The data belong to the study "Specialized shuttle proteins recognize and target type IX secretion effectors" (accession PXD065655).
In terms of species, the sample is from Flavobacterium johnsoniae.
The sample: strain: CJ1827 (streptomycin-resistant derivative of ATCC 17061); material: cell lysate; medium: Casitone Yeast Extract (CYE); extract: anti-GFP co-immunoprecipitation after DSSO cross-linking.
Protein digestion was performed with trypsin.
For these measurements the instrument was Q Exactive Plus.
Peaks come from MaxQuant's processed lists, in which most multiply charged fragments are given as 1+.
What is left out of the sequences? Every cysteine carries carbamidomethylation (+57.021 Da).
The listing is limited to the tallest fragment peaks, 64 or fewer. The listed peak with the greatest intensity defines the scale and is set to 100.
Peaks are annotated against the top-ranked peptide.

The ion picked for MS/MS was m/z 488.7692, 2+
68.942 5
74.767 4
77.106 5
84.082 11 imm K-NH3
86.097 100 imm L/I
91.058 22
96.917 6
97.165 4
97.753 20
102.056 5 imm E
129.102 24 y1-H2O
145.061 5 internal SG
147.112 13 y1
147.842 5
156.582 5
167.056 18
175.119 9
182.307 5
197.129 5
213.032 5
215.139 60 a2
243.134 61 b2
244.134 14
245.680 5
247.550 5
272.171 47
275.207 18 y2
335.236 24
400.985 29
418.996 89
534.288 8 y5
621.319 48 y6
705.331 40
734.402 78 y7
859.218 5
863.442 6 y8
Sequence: LEISSGDKK
ID confidence: 99%
Chemical formula: C41H73N11O16 | Calculated monoisotopic mass: 975.5237 Da | Precursor mass error: +0.2 ppm | Explained intensity: 54% | Cleavages seen: 6 of 8 | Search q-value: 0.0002 | Neutral mass: 975.524 Da | Stretches of unproven order: S5-D7